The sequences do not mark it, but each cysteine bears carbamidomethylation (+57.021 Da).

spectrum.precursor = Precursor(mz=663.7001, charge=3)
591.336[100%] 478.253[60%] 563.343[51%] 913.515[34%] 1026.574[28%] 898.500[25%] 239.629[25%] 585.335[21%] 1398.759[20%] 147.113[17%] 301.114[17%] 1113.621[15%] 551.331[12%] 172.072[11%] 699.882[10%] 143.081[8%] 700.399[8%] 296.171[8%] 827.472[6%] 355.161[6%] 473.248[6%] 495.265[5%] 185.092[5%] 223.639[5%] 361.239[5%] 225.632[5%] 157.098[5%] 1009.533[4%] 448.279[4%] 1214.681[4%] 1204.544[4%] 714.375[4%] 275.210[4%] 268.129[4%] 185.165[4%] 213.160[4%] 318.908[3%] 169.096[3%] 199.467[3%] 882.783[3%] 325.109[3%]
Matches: {"RSPHIPSTSINTIHSTLK": 0.99}
Chemical formula: C86H145N27O27
Calculated monoisotopic mass: 1988.0803 Da
Protein match: Transcription termination factor FttA (fttA, A0A060HNU8)
Taxon: Nitrososphaera viennensis
Precursor neutral mass: 1988.078 Da
Peaks accounted for: 591.336: b5, 478.253: b4, 563.343: a5, 913.515: y8, 1026.574: y9, 239.629: b4²⁺, 585.335: y5, 1398.759: y13, 147.113: y1, 1113.621: y10, 699.882: y13²⁺, 296.171: b5²⁺, 473.248: b9-H2O²⁺, 185.092: internal SP, 361.239: y3, 157.098: internal SP-CO, 448.279: y4, 1214.681: y11

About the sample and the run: Organism(s): Nitrososphaera viennensis EN76. Digestion enzyme: trypsin. Which instrument? Q Exactive Plus. Where isotope peaks gave a fragment's charge, it was converted to its singly charged m/z.